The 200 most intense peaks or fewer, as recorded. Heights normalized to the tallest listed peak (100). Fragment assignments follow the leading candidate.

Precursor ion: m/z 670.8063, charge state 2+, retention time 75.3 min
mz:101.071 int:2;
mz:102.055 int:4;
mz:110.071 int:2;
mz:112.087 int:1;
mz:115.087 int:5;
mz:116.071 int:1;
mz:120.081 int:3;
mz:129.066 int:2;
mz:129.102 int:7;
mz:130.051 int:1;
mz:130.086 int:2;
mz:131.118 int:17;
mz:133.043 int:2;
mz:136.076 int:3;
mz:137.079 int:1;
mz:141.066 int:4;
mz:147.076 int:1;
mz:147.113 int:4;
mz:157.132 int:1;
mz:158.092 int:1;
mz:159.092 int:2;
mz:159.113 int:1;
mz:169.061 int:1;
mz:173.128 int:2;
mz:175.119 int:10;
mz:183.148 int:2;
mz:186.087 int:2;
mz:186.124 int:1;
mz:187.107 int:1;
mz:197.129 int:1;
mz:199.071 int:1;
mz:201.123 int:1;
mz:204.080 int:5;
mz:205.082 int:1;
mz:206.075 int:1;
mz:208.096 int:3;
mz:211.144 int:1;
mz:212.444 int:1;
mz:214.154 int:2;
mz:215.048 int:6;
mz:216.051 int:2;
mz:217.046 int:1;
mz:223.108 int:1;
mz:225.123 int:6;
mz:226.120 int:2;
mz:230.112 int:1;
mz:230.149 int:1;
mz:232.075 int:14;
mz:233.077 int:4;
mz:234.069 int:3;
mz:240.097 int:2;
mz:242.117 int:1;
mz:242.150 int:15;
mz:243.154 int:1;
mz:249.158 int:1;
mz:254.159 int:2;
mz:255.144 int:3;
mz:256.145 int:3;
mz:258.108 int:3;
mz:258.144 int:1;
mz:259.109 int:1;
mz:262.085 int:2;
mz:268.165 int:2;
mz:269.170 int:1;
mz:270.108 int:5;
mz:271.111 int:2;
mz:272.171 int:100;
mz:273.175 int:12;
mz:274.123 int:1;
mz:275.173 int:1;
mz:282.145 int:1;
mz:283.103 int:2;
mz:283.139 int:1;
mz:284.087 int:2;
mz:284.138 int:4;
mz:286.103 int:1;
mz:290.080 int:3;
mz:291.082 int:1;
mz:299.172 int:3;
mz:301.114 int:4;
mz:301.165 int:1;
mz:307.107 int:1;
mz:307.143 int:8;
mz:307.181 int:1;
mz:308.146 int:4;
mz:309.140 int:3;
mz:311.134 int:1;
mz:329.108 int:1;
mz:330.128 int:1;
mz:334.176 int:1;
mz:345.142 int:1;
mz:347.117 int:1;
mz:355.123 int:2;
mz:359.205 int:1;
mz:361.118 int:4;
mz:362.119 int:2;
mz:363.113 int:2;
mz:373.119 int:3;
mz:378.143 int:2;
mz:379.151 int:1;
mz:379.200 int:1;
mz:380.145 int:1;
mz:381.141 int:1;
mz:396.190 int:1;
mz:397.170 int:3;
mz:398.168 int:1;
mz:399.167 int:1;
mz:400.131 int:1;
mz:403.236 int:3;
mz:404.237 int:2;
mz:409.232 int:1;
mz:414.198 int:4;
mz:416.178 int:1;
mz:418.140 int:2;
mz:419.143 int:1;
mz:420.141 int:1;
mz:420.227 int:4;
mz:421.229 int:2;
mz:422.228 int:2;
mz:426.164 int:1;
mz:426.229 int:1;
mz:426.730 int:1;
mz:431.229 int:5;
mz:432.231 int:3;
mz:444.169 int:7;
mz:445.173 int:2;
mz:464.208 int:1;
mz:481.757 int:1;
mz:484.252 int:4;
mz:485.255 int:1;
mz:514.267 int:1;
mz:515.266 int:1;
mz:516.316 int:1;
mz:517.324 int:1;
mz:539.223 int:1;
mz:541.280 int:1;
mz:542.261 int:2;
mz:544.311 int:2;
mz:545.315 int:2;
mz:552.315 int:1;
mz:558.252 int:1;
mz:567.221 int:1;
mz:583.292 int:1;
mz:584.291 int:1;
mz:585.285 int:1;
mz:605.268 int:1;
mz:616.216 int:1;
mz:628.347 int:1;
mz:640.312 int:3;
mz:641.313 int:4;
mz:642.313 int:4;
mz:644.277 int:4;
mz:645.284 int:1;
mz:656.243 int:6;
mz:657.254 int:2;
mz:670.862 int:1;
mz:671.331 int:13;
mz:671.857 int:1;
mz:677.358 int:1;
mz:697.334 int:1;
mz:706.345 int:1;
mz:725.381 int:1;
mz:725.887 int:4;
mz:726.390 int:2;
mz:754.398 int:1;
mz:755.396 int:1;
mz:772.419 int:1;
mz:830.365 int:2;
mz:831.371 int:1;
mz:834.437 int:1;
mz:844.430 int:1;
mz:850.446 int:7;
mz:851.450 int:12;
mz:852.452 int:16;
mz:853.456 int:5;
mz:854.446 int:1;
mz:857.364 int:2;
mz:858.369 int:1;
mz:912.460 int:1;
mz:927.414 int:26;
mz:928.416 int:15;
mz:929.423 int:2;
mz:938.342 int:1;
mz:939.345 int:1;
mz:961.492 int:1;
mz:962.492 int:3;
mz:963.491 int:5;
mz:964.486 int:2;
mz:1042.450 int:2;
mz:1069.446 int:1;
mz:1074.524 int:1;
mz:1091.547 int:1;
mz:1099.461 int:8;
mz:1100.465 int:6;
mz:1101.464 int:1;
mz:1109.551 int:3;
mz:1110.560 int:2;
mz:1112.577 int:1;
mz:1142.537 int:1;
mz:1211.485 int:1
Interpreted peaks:
  175.119 y1 +R
  272.171 y2 +P
  484.252 y4 +PD
  644.277 y5 +C[+57.0215]
  830.365 y6 +W
  927.414 y7 +P
  464.208 y7 2+
  1042.450 y8 +D
  1099.461 y9 +G
  242.150 b2 +LQ
  299.172 b3 +G
  414.198 b4 +D
  697.334 b6 +PW
  857.364 b7 +C[+57.0215]
  1069.446 b9 +PD
  158.092 y1-NH3
  254.159 y2-H2O
  255.144 y2-NH3
  225.123 b2-NH3
  282.145 b3-NH3
  396.190 b4-H2O
  397.170 b4-NH3
  214.154 a2
  186.087 int(QG)
  256.145 int(PW-CO)
  270.108 int(GDP)
  284.138 int(PW)
  301.114 int(QGD)
  347.117 int(WC[+57.0215])
  373.119 int(C[+57.0215]PD)
  398.168 int(QGDP)
  399.167 int(DPW)
  444.169 int(PWC[+57.0215])
  101.071 Q immonium
  112.087 R-NH3 immonium
  133.043 C(cam) immonium
  159.092 W immonium
  243.154 b2 isotope
  271.111 int(GDP) isotope
  273.175 y2 isotope
  445.173 int(PWC[+57.0215]) isotope
  485.255 y4 isotope
  645.284 y5 isotope
  831.371 y6 isotope
  858.369 b7 isotope
  928.416 y7 isotope
  929.423 y7 2nd isotope
  1100.465 y9 isotope
  1101.464 y9 2nd isotope
Peptide: LQGDPWC[+57.0215]PDPR [almost certain]
PTMs: carbamidomethylation on C7 | Molecular formula: C58H85N17O18S | Calculated monoisotopic mass: 1339.5979 Da | Precursor error: +0.1 ppm | Explained intensity: 45% | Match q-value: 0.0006 | Protein match: Platelet glycoprotein V (Gp5, O08742) | Location: 466-476 | Precursor neutral mass: 1339.598 Da | Specificity: one end was not made by the enzyme

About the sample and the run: The sample comes from Mus musculus. Experimental condition: genotype: wild type; material: spleen; extract: integral membrane fraction (carbonate-extracted); time: adult. The peptides come from proteins digested with trypsin.